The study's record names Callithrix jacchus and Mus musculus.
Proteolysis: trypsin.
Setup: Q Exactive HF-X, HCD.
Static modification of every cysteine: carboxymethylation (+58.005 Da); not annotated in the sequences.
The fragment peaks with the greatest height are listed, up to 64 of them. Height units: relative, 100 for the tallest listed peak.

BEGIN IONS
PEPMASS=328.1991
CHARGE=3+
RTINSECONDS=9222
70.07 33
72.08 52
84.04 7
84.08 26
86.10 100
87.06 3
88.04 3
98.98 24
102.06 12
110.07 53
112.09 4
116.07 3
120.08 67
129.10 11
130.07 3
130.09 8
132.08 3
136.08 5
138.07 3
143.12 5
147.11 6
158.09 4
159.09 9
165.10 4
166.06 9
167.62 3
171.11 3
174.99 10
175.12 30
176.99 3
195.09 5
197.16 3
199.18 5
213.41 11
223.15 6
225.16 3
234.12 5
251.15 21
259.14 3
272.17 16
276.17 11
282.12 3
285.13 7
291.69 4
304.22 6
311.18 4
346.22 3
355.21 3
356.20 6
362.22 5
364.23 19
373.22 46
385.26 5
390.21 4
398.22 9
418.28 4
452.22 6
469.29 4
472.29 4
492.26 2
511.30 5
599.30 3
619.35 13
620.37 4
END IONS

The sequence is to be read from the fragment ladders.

The 3+ precursor ion, m/z 328.1991, has neutral mass 981.575 Da.

y ladder from the C-terminus, baseline water + proton = 19.018:
y1 175.12: +156.10 = R
y2 276.17: +101.05 = T
y3 373.22: +97.05 = P
y4 472.29: +99.07 = V
y5 619.35: +147.06 = F
Subtracting the last y ion from MH+: 363.23 = an unread stretch

b series (read from the N-terminus; start 1.007, a proton):
b ion 364.23: +363.22 = an unread stretch
b ion 511.30: +147.07 = F

Result: [363.22]FVPTR, incomplete where a mass is shown.

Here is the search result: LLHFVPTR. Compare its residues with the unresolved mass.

363.22 = LLH (calculated 363.227)
The whole peptide comes to 981.576 Da, against 981.575 measured.

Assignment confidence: near certain, 98%
Interpreted peaks: 70.07 [imm(P)]; 72.08 [imm(V)]; 86.10 [imm(L/I)]; 110.07 [imm(H)]; 112.09 [imm(R-NH3)]; 120.08 [imm(F)]; 158.09 [y(1)-NH3]; 175.12 [y(1)]; 199.18 [a(2)]; 223.15 [internal-LH-CO]; 251.15 [internal-LH]; 259.14 [y(2)-NH3]; 276.17 [y(2)]; 285.13 [internal-HF]; 346.22 [b(3)-H2O]; 355.21 [y(3)-H2O]; 356.20 [y(3)-NH3]; 364.23 [b(3)]; 373.22 [y(3)]; 398.22 [internal-LHF]; 472.29 [y(4)]; 511.30 [b(4)]; 619.35 [y(5)]